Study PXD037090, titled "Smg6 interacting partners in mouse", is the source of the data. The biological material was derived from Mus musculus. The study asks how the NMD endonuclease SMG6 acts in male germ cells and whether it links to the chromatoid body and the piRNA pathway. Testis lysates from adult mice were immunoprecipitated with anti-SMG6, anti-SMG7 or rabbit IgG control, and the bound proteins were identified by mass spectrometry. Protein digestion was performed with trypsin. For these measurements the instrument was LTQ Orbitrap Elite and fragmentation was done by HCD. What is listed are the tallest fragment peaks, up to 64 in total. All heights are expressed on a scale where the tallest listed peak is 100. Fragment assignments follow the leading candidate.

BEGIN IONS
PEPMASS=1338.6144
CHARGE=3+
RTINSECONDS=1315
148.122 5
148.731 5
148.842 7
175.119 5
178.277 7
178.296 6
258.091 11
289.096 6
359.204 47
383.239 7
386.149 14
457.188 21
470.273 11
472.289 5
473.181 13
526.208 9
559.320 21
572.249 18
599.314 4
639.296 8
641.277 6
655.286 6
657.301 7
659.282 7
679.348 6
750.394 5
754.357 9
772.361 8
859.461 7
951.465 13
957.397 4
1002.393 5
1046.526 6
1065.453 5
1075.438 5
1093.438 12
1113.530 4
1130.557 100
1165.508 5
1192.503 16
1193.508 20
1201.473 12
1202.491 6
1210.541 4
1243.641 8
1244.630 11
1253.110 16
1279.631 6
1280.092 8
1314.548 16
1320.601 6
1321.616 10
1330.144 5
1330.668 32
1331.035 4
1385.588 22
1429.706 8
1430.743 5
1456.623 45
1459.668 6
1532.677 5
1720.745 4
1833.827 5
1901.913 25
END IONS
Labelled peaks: y1 +R at 175.12, y3 +PS at 359.20, y4 +L at 472.29, y5 +S at 559.32, y10 at 1130.56, y11 +L at 1243.64, y12 +S at 1330.67, y17 at 1901.91, y17++ at 951.47, y23++ at 1279.63, b9 at 1002.39, b11 +QA at 1201.47, b12 +L at 1314.55, b13 +A at 1385.59, b14 +A at 1456.62, y10-NH3 at 1113.53, int. PC(cam) at 258.09, int. C(cam)Q at 289.10, int. PC(cam)Q at 386.15, int. APC(cam)Q at 457.19, int. PSC(cam)Q at 473.18, int. PSC(cam)QV at 572.25, int. PC(cam)QASL at 657.30, int. PSC(cam)QVS at 659.28
Possible peptides:
1. SC(cam)QEMAASHQALAAPC(cam)QASLPSC(cam)QVSLPSC(cam)QVSLPSR: strong
Modified residues: carbamidomethylation on C2, carbamidomethylation on C16, carbamidomethylation on C23 and carbamidomethylation on C30; Precursor mass error: -2.7 ppm; From protein: PAS domain containing repressor 1 (Pasd1, J9JI72); Residues: 632-668; Species: Mus musculus